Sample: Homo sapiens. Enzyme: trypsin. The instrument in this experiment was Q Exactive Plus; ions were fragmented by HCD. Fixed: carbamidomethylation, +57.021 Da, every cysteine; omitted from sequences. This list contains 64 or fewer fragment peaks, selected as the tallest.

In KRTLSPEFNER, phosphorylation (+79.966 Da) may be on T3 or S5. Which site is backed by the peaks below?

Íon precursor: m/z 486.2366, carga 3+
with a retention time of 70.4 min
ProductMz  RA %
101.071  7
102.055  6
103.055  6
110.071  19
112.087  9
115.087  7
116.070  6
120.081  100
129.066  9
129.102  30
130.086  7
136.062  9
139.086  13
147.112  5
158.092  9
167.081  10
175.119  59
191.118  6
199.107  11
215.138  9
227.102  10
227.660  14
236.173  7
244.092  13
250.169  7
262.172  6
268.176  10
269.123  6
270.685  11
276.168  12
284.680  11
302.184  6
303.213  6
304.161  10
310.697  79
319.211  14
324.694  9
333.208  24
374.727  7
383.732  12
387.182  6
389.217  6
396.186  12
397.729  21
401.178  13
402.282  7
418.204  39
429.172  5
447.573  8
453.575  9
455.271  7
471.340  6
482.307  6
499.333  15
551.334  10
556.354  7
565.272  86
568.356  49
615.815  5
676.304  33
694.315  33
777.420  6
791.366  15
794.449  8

A fit to b4++ at 250.169 and b4+ at 499.333 is obtained with S5 and not with T3. The position is S5, as in KRTLS[+79.9663]PEFNER.

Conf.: 99%
Assigned peaks: {"imm E": 102.055, "imm R-NH3": 112.087, "imm F": 120.081, "y1-NH3+": 158.092, "y1+": 175.119, "int(PE-CO)": 199.107, "int(TL)": 215.138, "int(PE)": 227.102, "int(NE)": 244.092, "b4++": 250.169, "b2-NH3+": 268.176, "b5-H3PO4++": 284.680, "y2+": 304.161, "b6-H3PO4++": 333.208, "y6-H2O++": 387.182, "y6++": 396.186, "b7-H3PO4++": 397.729, "y3-NH3+": 401.178, "y3+": 418.204, "precursor-H3PO4+++": 453.575, "a4+": 471.340, "b4-NH3+": 482.307, "b4+": 499.333, "y4+": 565.272, "b5-H3PO4+": 568.356, "y10-H3PO4++": 615.815, "y5-H2O+": 676.304, "y5+": 694.315, "y6+": 791.366, "b7-H3PO4+": 794.449}